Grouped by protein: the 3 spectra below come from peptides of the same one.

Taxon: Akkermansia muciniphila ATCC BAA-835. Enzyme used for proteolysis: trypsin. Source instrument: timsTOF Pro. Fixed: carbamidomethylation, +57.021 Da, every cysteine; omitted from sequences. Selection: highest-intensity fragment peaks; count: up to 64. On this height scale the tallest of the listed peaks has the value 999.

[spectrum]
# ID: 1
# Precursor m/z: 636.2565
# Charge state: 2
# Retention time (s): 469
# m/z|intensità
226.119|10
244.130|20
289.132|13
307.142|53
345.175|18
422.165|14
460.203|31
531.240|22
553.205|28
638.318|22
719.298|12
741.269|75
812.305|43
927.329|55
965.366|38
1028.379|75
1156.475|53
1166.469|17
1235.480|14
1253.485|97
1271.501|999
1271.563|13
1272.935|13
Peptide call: DKTDAGMMDCK - confident, 99%
Fragment ions:
ion	m/z
b(2)-H2O+	226.12
b(2)+	244.13
y(2)-H2O+	289.13
y(2)+	307.14
b(3)+	345.18
y(3)+	422.17
b(4)+	460.20
b(5)+	531.24
y(4)+	553.21
b(7)+	719.30
y(6)+	741.27
y(7)+	812.31
y(8)+	927.33
b(9)+	965.37
y(9)+	1028.38
y(10)+	1156.48
precursor+	1271.50

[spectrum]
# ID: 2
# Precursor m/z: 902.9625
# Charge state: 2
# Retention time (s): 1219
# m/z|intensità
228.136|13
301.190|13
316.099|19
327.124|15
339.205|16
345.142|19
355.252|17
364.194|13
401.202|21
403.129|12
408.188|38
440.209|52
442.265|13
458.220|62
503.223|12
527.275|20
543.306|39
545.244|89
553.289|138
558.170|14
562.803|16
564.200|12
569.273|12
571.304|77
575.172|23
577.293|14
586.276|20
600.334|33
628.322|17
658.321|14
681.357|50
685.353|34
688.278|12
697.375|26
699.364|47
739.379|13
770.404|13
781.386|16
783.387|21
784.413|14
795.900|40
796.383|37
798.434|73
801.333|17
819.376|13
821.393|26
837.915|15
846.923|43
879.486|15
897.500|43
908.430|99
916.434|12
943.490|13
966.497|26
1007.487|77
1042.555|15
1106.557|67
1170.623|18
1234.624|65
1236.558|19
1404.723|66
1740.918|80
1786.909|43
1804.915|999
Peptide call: LTADGIGAVVSYIHM(ox)GGK - confident, 99%
Fragment ions:
ion	m/z
b(4)+	401.20
y(4)+	408.19
b(5)-H2O+	440.21
b(5)+	458.22
y(5)+	545.24
b(6)-H2O+	553.29
b(6)+	571.30
a(7)+	600.33
b(7)+	628.32
y(6)+	658.32
b(8)-H2O+	681.36
b(8)+	699.36
y(16)++	795.90
b(9)+	798.43
y(7)+	821.39
y(17)-NH3++	837.92
b(10)-H2O+	879.49
b(10)+	897.50
y(8)+	908.43
y(9)-CH4SO+	943.49
y(9)+	1007.49
y(10)+	1106.56
y(12)-CH4SO+	1170.62
y(12)+	1234.62
y(14)+	1404.72
precursor+	1804.92

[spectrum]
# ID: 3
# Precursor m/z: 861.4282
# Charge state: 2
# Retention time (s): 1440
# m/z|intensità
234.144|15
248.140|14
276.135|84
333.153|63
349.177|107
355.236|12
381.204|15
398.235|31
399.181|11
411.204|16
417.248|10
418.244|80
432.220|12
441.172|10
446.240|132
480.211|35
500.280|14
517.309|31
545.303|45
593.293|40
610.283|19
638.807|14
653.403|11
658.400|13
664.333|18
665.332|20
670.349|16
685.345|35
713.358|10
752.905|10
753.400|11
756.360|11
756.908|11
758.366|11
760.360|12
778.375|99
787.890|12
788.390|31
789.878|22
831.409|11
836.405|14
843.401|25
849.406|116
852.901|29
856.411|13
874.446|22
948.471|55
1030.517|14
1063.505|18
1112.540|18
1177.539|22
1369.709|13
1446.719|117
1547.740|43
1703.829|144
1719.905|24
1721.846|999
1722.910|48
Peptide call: FQGLVNDVANALMDSK - confident, 99%
Fragment ions:
ion	m/z
y(2)+	234.14
a(2)+	248.14
b(2)+	276.14
b(3)+	333.15
y(3)+	349.18
int QGLV	398.24
a(4)+	418.24
b(4)+	446.24
y(4)+	480.21
a(5)+	517.31
b(5)+	545.30
y(5)+	593.29
y(12)++	638.81
y(6)+	664.33
b(7)-H2O+	756.36
y(7)-H2O+	760.36
y(7)+	778.38
y(15)++	787.89
y(8)-H2O+	831.41
y(8)+	849.41
precursor-NH3++	852.90
b(8)-NH3+	856.41
y(9)+	948.47
y(10)+	1063.51
b(11)-NH3+	1112.54
y(11)+	1177.54
y(14)+	1446.72
precursor+	1721.85

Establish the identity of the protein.
Elongation factor Ts (tsf, B2UPX5).

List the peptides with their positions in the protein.
DKTDAGMMDCK (14-24), FQGLVNDVANALMDSK (91-106), LTADGIGAVVSYIHMGGK (146-163).

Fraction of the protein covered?
Of the 292 residues in the protein, the peptides cover 45, or 15%.